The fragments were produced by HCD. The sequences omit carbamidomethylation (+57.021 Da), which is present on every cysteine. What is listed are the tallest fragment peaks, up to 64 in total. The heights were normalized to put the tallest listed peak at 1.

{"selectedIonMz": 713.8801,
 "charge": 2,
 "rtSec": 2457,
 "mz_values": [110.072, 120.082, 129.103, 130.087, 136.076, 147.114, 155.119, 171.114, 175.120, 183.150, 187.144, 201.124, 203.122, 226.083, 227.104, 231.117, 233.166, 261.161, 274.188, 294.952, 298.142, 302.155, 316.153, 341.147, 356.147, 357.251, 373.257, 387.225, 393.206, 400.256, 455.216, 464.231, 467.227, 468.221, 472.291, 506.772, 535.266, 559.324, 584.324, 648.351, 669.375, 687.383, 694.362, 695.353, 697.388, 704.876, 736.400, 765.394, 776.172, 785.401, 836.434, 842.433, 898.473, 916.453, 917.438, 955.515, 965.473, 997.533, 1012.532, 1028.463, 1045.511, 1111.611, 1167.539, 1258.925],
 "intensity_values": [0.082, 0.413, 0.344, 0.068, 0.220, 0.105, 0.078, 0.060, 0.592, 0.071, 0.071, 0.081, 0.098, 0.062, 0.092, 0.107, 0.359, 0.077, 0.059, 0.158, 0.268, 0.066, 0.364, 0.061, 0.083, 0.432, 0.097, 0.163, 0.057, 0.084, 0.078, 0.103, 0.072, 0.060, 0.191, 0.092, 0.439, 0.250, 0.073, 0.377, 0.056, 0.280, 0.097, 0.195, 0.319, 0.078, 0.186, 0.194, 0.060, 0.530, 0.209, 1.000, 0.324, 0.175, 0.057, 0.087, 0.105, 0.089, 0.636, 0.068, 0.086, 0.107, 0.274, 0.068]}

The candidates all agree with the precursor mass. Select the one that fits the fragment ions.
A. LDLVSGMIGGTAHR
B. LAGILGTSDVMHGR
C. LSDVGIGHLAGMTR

C = LSDVGIGHLAGMTR. b and y ion matches: 2 for A, 1 for B and 13 for C.

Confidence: 99%
Ion assignments: 842.433 [y8], 1012.532 [y10], 175.120 [y1], 785.401 [y7], 535.266 [y5], 648.351 [y6], 316.153 [b3], 298.142 [b3-H2O], 1111.611 [y11], 464.231 [y4], 506.772 [y10++], 955.515 [y9], 110.072 [immonium H], 201.124 [b2], 704.876 [precursor-H2O++], 171.114 [int. GI], 393.206 [y7++]